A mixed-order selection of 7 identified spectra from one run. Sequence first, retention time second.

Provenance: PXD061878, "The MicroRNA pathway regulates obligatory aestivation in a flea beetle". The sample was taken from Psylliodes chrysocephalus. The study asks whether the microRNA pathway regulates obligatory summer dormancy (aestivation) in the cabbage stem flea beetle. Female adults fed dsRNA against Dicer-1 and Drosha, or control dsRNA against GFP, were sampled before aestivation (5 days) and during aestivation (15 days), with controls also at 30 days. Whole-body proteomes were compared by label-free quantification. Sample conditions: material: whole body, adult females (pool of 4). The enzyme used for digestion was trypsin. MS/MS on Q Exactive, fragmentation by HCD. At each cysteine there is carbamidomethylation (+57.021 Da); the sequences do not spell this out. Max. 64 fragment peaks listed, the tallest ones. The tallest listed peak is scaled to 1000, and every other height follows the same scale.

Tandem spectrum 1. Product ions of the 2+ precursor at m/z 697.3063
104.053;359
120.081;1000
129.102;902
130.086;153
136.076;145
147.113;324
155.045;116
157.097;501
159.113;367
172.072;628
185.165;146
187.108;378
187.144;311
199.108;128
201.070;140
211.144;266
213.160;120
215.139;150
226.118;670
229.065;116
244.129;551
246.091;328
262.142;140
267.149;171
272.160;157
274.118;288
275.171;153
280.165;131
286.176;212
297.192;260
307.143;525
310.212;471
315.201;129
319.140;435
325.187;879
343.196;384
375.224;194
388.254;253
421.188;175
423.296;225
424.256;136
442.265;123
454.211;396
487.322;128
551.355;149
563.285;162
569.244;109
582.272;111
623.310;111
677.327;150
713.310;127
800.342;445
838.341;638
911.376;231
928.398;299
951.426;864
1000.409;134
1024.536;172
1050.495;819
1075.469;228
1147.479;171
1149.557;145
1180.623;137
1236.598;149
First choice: GNFFQSMQFCK
Reliability: 99%
Identified fragments: 104.053 is imm(M), 120.081 is imm(F), 129.102 is y1-18, 130.086 is y1-17, 147.113 is y1, 155.045 is b2-17, 172.072 is b2, 307.143 is y2, 319.140 is b3, 454.211 is y3, 582.272 is y4, 713.310 is y5, 800.342 is y6, 911.376 is y7-17, 928.398 is y7, 1075.469 is y8
Retention time: 49.8 min

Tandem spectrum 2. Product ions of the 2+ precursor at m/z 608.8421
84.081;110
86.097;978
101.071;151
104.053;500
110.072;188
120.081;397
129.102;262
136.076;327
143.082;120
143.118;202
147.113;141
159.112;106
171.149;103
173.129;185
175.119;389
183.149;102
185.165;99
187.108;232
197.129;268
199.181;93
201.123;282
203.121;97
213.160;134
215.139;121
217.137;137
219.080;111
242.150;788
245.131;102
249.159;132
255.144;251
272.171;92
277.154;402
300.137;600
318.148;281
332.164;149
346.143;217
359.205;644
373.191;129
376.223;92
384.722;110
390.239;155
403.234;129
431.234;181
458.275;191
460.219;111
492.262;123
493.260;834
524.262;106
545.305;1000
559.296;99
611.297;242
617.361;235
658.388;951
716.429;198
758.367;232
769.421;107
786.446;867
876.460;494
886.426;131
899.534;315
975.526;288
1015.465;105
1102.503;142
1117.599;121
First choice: VSMLQISVPSR
Reliability: 99%
Identified fragments: 86.097 is imm(L/I), 101.071 is imm(Q), 104.053 is imm(M), 159.112 is a2, 173.129 is internal-IS-28, 175.119 is y1, 187.108 is b2, 197.129 is internal-VP, 201.123 is internal-IS, 217.137 is internal-ML-28, 219.080 is internal-SM, 242.150 is internal-LQ, 245.131 is internal-ML, 300.137 is b3-18, 318.148 is b3, 332.164 is internal-SML, 359.205 is y3, 373.191 is internal-MLQ, 384.722 is y7-18^2, 431.234 is b4, 458.275 is y4, 460.219 is internal-SMLQ, 545.305 is y5, 559.296 is b5, 658.388 is y6, 769.421 is y7-17, 786.446 is y7, 899.534 is y8, 1117.599 is y10
Retention time: 46.5 min

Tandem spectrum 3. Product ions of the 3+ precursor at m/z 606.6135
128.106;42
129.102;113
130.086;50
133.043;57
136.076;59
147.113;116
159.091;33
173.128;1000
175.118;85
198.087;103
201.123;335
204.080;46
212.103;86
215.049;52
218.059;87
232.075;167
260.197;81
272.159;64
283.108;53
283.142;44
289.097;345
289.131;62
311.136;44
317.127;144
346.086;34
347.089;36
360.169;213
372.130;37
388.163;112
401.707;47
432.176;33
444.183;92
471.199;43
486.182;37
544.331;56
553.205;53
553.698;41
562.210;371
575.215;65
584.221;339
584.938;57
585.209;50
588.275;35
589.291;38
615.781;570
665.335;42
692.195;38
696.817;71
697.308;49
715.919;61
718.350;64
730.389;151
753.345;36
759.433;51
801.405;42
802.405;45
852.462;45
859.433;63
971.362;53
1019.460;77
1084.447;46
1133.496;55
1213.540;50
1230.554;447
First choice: SIACGVPNCEGEFHLK
Reliability: 99%
Identified fragments: 129.102 is y1-18, 130.086 is y1-17, 133.043 is imm(C(cam)), 147.113 is y1, 173.128 is a2, 201.123 is b2, 204.080 is internal-AC-28, 212.103 is internal-PN, 218.059 is internal-CG, 232.075 is internal-AC, 260.197 is y2, 272.159 is b3, 289.097 is internal-ACG, 317.127 is internal-CGV, 372.130 is internal-PNC, 388.163 is internal-ACGV, 471.199 is b5-18, 588.275 is b6, 615.781 is y10^2, 730.389 is y6, 859.433 is y7, 1019.460 is y8, 1133.496 is y9, 1213.540 is y10-17, 1230.554 is y10
Retention time: 33.8 min

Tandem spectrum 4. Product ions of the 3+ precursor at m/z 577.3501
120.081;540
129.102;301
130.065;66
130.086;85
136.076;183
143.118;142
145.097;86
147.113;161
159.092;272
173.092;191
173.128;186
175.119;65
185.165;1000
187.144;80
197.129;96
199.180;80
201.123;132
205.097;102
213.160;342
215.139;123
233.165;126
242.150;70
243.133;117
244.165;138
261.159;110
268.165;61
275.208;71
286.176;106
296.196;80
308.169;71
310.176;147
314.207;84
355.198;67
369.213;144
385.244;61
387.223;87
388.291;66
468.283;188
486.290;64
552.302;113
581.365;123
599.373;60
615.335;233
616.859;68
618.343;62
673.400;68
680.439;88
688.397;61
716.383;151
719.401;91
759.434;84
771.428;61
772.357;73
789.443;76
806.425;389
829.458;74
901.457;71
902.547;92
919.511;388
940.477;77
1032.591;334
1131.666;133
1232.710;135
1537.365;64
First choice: LVTALTVLLSTDDLKK
Reliability: 99%
Identified fragments: 129.102 is y1-18, 130.086 is y1-17, 145.097 is internal-TA-28, 147.113 is y1, 173.092 is internal-TA, 173.128 is internal-VT-28, 185.165 is a2, 187.144 is internal-LT-28, 197.129 is internal-LT-18, 201.123 is internal-VT, 213.160 is b2, 215.139 is internal-LT, 268.165 is internal-TAL-18, 275.208 is y2, 286.176 is internal-TAL, 296.196 is b3-18, 314.207 is b3, 385.244 is b4, 387.223 is internal-TALT, 388.291 is y3, 486.290 is y4-17, 581.365 is b6-18, 599.373 is b6, 616.859 is y11^2, 618.343 is y5, 673.400 is y12^2, 680.439 is b7-18, 806.425 is y7, 919.511 is y8, 1032.591 is y9, 1131.666 is y10, 1232.710 is y11
Retention time: 65.5 min

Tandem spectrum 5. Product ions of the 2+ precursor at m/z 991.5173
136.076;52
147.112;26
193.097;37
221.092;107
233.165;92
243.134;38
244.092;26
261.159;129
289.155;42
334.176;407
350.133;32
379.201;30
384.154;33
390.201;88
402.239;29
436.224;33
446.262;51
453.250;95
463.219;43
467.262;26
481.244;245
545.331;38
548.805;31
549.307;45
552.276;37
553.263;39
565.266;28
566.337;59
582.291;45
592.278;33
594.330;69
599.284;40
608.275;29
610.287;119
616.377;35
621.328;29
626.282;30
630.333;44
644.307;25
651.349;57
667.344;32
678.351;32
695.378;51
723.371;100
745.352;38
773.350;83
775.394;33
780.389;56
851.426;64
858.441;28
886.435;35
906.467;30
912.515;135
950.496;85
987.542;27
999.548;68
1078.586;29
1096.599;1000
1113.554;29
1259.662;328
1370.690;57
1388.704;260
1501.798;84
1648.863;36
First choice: GYIFIEYPSPAQAVEAVK
Reliability: 99%
Identified fragments: 136.076 is imm(Y), 147.112 is y1, 193.097 is a2, 221.092 is b2, 233.165 is internal-IF-28, 243.134 is internal-IE, 261.159 is internal-IF, 334.176 is b3, 390.201 is internal-FIE, 446.262 is y4, 453.250 is a4, 467.262 is internal-PAQAV, 481.244 is b4, 545.331 is y5, 548.805 is y11^2, 552.276 is internal-PSPAQA, 553.263 is internal-FIEY, 566.337 is a5, 594.330 is b5, 621.328 is y12-18^2, 630.333 is y12^2, 695.378 is a6, 723.371 is b6, 858.441 is a7, 886.435 is b7, 912.515 is y9, 999.548 is y10, 1078.586 is y11-18, 1096.599 is y11, 1259.662 is y12, 1370.690 is y13-18, 1388.704 is y13, 1501.798 is y14, 1648.863 is y15
Retention time: 69.6 min

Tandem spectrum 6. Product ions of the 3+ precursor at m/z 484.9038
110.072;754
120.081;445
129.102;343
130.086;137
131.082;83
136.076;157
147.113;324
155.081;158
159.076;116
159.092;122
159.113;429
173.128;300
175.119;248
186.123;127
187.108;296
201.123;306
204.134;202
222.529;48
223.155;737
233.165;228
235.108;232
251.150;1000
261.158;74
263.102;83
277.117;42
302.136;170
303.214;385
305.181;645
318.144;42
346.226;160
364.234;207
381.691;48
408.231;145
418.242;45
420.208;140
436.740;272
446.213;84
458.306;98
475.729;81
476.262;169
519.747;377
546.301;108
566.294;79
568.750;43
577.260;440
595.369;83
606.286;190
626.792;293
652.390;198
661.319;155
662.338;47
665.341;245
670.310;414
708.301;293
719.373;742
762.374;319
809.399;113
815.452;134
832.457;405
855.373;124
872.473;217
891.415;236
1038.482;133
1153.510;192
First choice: ISVDFETDQDKR
Reliability: 99%
Identified fragments: 120.081 is imm(F), 173.128 is a2, 175.119 is y1, 201.123 is b2, 302.136 is internal-SVD, 303.214 is y2, 381.691 is y6^2, 418.242 is y3, 446.213 is y7^2, 519.747 is y8^2, 546.301 is y4, 568.750 is y9-17^2, 577.260 is y9^2, 626.792 is y10^2, 670.310 is y11^2, 762.374 is y6, 891.415 is y7, 1038.482 is y8, 1153.510 is y9
Another precursor seems to contribute: HLIWDTGK, 2+, precursor 485.26. Ions: 147.113 is y1, 204.134 is y2, 251.150 is b2, 305.181 is y3, 364.234 is b3, 420.208 is y4, 606.286 is y5, 665.341 is b5, 719.373 is y6, 832.457 is y7
Retention time: 25.4 min

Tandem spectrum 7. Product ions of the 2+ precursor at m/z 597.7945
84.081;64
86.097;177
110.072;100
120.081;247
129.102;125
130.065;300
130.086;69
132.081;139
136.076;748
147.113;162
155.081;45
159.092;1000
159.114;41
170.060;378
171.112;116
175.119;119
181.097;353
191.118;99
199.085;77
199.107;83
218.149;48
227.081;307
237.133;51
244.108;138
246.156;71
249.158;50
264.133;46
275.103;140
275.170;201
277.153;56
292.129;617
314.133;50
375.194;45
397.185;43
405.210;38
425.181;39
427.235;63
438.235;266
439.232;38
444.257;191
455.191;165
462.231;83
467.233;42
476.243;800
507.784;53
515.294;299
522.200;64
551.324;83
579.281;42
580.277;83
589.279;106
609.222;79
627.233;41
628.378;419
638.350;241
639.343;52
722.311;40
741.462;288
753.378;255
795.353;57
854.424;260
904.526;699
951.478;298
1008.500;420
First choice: WGPTDSIYGAK
Reliability: 99%
Identified fragments: 84.081 is imm(K-17), 86.097 is imm(L/I), 129.102 is y1-18, 130.086 is y1-17, 136.076 is imm(Y), 147.113 is y1, 155.081 is internal-GP, 159.092 is imm(W), 171.112 is internal-PT-28, 181.097 is internal-PT-18, 199.107 is internal-PT, 218.149 is y2, 244.108 is b2, 249.158 is internal-IY-28, 275.170 is y3, 277.153 is internal-IY, 292.129 is internal-YGA, 314.133 is internal-PTD, 405.210 is internal-IYGA, 438.235 is y4, 467.233 is y9-18^2, 476.243 is y9^2, 551.324 is y5, 589.279 is prec-17^2, 638.350 is y6, 753.378 is y7, 854.424 is y8, 951.478 is y9, 1008.500 is y10
Retention time: 37.3 min